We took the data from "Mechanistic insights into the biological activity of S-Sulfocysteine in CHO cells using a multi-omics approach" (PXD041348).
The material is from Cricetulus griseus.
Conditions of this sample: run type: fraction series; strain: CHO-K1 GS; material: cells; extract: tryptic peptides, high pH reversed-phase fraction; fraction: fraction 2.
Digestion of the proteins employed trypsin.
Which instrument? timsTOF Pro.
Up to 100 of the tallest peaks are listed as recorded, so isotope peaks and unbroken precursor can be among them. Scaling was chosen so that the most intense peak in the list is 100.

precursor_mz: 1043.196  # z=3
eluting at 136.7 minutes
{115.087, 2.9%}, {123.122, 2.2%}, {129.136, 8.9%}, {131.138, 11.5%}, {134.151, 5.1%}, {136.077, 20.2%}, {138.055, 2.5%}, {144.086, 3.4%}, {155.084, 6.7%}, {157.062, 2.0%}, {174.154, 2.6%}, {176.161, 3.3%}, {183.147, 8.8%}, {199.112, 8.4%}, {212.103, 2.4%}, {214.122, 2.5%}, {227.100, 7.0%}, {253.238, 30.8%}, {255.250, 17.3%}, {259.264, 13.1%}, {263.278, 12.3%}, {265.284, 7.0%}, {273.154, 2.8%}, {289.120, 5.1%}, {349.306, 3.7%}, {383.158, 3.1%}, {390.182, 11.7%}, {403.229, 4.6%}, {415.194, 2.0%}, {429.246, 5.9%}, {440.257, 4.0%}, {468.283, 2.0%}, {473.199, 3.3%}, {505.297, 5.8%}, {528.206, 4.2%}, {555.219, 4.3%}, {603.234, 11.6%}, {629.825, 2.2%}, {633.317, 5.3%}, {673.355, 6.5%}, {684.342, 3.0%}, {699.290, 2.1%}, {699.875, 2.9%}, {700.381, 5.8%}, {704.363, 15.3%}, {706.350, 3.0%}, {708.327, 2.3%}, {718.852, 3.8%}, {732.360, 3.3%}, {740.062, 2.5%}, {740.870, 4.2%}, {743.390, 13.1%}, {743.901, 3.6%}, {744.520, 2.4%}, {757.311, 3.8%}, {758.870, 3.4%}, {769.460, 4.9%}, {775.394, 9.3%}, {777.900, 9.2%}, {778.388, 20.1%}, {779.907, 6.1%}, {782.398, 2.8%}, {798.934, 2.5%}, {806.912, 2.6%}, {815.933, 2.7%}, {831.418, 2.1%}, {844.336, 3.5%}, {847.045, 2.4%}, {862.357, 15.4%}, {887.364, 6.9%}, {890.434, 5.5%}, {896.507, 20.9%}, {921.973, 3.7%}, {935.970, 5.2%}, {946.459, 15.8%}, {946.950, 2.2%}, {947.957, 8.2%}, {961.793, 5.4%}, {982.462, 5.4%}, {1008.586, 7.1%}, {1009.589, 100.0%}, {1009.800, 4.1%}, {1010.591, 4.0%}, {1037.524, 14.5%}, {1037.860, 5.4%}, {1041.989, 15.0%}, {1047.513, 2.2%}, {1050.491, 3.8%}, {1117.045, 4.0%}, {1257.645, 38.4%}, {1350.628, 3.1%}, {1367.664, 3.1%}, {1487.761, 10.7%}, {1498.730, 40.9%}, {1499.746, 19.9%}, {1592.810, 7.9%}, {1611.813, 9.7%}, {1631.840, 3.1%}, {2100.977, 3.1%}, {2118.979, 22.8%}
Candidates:
* (tmtpro)-YEISVIPEYSSGPGSPLTGNAATEEVR: 99%
Mods: a TMTpro tag on the N-terminus
Chemical formula: C131[13C]7H216N32[15N]2O48
Monoisotopic mass: 3126.5682 Da
Bonds covered: 12 of 26
Measured neutral mass: 3126.566 Da
Peak assignments: 1009.589 b6, 1498.730 y15, 1257.645 y12, 2118.979 y21, 896.507 b5, 136.077 imm. Y, 778.388 y16²⁺, 1499.746 y15 M+1, 946.459 y9, 704.363 y6, 1037.524 prec-NH3³⁺, 131.138 reporter, 1611.813 b12-H2O, 775.394 y7, 129.136 reporter, 1037.860 prec-NH3³⁺ M+1, 633.317 y5, 134.151 reporter, 403.229 y3, 740.870 y15-H2O²⁺, 1010.591 b6 M+1, 2100.977 y21-H2O, 212.103 GPG internal, 1047.513 y10, 468.283 b1